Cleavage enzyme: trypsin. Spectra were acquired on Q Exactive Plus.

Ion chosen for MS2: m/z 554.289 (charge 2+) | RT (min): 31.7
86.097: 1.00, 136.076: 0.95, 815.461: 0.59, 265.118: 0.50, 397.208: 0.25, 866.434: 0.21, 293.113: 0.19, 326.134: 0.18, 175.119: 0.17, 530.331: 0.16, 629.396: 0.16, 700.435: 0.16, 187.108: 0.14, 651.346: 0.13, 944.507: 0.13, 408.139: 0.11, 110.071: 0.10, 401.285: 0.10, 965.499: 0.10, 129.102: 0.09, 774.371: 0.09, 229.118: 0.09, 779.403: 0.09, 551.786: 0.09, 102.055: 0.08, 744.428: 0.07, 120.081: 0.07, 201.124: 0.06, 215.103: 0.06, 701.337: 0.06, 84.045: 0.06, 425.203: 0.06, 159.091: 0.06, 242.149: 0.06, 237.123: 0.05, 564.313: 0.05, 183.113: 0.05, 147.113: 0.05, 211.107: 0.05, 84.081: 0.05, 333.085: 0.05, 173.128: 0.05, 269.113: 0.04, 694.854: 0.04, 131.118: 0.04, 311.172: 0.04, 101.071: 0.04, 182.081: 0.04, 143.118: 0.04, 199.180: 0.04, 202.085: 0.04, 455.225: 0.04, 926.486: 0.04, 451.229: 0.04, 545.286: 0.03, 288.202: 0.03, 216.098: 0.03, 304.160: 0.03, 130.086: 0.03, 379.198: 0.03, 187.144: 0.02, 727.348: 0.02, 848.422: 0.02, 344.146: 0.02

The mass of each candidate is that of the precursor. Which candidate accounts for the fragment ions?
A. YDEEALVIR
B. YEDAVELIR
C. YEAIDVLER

Choice B, YEDAVELIR.

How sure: very high, 99%
Fragment matches: {"84.05": "imm(E-H2O)", "86.10": "imm(L/I)", "102.06": "imm(E)", "136.08": "imm(Y)", "175.12": "y1", "201.12": "int(VE-CO)", "211.11": "int(VE-H2O)", "229.12": "int(VE)", "265.12": "a2", "288.20": "y2", "293.11": "b2", "401.29": "y3", "408.14": "b3", "530.33": "y4", "545.29": "precursor-H2O^2", "629.40": "y5", "700.44": "y6", "815.46": "y7", "926.49": "y8-H2O", "944.51": "y8"}